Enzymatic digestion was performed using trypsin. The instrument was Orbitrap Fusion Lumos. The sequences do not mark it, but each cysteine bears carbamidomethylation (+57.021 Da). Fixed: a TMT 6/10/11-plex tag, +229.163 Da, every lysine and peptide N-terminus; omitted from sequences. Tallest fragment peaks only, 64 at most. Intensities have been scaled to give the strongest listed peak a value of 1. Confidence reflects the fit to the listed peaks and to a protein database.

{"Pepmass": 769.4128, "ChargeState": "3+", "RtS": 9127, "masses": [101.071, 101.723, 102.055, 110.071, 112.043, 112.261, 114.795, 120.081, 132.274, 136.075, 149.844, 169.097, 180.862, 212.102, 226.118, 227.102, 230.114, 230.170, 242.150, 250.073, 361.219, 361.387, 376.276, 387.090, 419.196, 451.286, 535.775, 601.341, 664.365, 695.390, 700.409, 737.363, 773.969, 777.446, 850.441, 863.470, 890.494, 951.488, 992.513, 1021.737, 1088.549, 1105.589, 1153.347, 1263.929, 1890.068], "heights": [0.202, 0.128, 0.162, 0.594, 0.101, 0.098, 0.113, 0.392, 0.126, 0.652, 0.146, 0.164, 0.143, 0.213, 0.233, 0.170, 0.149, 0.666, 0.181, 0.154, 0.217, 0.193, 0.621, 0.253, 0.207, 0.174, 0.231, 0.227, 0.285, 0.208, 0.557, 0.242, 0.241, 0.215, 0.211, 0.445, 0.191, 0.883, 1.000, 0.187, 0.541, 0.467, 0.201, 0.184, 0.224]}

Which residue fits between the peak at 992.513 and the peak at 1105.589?
The gap comes to 113.076. The residue that fits is leucine or isoleucine (L/I), residue mass 113.084.

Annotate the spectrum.
361.219 → y3
737.363 → y6
850.441 → y7
951.488 → y8
1088.549 → y9
601.341 → b3
700.409 → b4
863.470 → b5
992.513 → b6
1105.589 → b7
230.114 → y4-NH3++
535.775 → y9-H2O++
102.055 → E immonium
110.071 → H immonium
120.081 → F immonium
136.075 → Y immonium
230.170 → whole tag

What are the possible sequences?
{"EIEVYELLHTLNFDSVR": "99%"}